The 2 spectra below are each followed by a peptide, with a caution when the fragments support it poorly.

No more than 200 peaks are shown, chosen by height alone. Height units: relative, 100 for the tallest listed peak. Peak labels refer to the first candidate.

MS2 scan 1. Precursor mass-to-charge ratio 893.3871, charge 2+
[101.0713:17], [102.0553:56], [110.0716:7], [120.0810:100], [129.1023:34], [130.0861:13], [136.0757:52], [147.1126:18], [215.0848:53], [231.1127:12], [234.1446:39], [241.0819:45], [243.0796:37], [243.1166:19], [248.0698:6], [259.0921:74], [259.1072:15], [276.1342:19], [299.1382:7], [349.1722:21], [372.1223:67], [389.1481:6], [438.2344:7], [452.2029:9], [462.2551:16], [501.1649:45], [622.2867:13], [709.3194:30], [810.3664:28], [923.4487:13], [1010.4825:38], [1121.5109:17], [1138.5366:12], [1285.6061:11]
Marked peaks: none
Sequence: no peptide assigned

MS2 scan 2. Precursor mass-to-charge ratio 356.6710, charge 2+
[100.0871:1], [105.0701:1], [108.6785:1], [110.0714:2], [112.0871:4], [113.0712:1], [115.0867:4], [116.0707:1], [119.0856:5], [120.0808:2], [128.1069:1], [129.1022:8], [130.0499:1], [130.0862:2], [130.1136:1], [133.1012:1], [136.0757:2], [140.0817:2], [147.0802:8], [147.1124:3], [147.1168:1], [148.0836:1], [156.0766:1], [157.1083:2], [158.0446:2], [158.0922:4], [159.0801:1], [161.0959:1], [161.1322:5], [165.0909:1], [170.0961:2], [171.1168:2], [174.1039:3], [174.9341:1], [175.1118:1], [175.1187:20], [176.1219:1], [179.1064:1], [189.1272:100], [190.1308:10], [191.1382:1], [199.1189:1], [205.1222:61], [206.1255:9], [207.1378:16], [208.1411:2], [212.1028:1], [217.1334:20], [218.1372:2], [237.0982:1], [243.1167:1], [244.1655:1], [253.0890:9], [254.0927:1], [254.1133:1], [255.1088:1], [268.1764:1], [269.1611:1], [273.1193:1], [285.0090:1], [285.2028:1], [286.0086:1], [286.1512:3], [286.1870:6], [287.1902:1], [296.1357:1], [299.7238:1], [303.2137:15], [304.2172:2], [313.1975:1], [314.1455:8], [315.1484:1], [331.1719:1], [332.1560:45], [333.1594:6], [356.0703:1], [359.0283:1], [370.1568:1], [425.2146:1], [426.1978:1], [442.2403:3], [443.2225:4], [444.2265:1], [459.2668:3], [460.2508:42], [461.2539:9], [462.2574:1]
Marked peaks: none
Sequence: none found

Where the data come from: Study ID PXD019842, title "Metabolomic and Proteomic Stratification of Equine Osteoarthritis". The specimen is from Equus caballus. The digestion used trypsin. What were the spectra measured on? Q Exactive.